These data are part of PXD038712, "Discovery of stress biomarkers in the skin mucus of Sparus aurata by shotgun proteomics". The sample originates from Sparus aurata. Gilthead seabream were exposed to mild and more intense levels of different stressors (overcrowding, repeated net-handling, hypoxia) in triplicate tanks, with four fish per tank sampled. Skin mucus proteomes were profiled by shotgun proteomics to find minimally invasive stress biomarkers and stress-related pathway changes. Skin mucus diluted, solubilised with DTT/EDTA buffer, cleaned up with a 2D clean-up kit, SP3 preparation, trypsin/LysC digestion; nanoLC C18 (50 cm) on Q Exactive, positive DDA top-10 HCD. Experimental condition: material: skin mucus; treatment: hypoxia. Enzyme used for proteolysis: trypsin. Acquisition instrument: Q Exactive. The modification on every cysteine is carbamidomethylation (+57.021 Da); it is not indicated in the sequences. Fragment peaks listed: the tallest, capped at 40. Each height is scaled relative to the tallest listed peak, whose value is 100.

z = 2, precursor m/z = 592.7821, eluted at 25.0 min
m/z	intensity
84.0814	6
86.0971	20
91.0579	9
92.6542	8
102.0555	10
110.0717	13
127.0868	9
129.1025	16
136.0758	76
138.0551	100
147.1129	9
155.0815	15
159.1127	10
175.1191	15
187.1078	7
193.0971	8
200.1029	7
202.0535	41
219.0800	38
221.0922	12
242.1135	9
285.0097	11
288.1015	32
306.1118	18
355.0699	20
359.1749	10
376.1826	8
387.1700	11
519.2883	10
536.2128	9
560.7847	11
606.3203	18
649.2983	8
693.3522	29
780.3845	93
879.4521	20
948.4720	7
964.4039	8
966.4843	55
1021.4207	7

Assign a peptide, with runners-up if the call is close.
AM[Oxidation]SVSSSSSGIR, probability 0.99

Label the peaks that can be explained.
175.1191 (y1); 519.2883 (y5); 606.3203 (y6); 693.3522 (y7); 780.3845 (y8); 879.4521 (y9); 966.4843 (y10); 219.0800 (b2); 306.1118 (b3); 948.4720 (y10-H2O); 155.0815 (b2-CH4SO); 242.1135 (b3-CH4SO); 288.1015 (b3-H2O); 387.1700 (b4-H2O); 560.7847 (p-CH4SO^2+); 159.1127 (int(SV-CO)); 187.1078 (int(SV)); 86.0971 (imm(L/I))

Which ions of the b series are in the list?
b2 and b3.

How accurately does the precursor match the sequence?
The computed m/z is 592.7824; the error is therefore -0.6 ppm.

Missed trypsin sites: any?
Missed cleavages: none.